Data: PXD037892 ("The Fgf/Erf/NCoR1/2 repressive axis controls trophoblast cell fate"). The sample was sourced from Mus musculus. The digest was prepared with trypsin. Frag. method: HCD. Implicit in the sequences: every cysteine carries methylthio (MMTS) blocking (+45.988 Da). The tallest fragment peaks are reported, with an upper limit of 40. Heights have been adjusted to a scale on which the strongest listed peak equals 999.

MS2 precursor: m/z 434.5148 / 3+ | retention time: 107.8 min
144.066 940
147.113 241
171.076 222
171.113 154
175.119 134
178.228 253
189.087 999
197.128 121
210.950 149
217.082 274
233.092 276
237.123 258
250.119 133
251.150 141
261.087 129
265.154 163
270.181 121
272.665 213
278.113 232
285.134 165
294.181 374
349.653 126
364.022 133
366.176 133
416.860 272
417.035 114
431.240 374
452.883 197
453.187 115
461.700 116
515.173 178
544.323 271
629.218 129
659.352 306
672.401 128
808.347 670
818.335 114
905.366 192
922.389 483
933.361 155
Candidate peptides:
* DTYNCDLHFK	99%
PTMs: only the fixed ones
Formula: C56H80N14O18S2
Mass error: +0.7 ppm
Matched intensity: 57%
Bonds covered: 8 of 9
Neutral mass: 1300.523 Da
Order taken from the database: D1-T2
Peak assignments:
144.066 940 ?
147.113 241 y(1)
171.076 222 ?
171.113 154 ?
175.119 134 ?
178.228 253 ?
189.087 999 a(2)
197.128 121 ?
210.950 149 ?
217.082 274 b(2)
233.092 276 ?
237.123 258 ?
250.119 133 int(YN-CO)
251.150 141 int(LH)
261.087 129 ?
265.154 163 ?
270.181 121 ?
272.665 213 y(4)++
278.113 232 int(YN)
285.134 165 int(HF)
294.181 374 y(2)
349.653 126 ?
364.022 133 ?
366.176 133 int(DLH)
416.860 272 ?
417.035 114 ?
431.240 374 y(3)
452.883 197 ?
453.187 115 y(7)-NH3++
461.700 116 y(7)++
515.173 178 int(CDLH)
544.323 271 y(4)
629.218 129 ?
659.352 306 y(5)
672.401 128 ?
808.347 670 y(6)
818.335 114 ?
905.366 192 y(7)-NH3
922.389 483 y(7)
933.361 155 ?